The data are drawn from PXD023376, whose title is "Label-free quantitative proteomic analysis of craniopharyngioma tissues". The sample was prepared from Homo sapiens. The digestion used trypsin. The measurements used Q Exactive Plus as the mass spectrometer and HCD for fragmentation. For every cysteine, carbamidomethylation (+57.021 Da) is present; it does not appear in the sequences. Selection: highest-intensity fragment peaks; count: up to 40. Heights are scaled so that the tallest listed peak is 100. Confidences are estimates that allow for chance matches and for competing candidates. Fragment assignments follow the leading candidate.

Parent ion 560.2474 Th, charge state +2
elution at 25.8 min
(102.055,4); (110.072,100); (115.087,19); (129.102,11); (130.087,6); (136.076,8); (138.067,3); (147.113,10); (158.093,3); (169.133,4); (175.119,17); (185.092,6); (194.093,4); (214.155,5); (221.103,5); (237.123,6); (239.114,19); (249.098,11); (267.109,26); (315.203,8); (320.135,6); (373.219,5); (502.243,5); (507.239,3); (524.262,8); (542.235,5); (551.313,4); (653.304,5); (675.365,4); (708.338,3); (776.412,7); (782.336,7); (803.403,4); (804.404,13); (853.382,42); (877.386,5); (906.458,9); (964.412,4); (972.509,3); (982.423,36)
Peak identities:
  175.119 y1 +R
  524.262 y3 +WY
  653.304 y4 +E
  853.382 y6 +AE
  982.423 y7 +E
  267.109 b2 +HE
  158.093 y1-NH3
  507.239 y3-NH3
  964.412 y7-H2O
  249.098 b2-H2O
  320.135 b3-H2O
  239.114 a2
  102.055 imm E
  110.072 imm H
  136.076 imm Y
Candidate peptides:
* HEAEEWYR | high
PTMs: none | Calculated monoisotopic mass: 1118.4781 Da | Mass error: +1.9 ppm | Share of listed intensity explained: 64% | Backbone bonds with an ion: 5 of 7 | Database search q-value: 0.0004 | Protein match: Glial fibrillary acidic protein (GFAP, P14136) | Position in protein: 251-258 | Species: Homo sapiens | Observed mass: 1118.480 Da | Stretches of unproven order: A3-E4, W6-Y7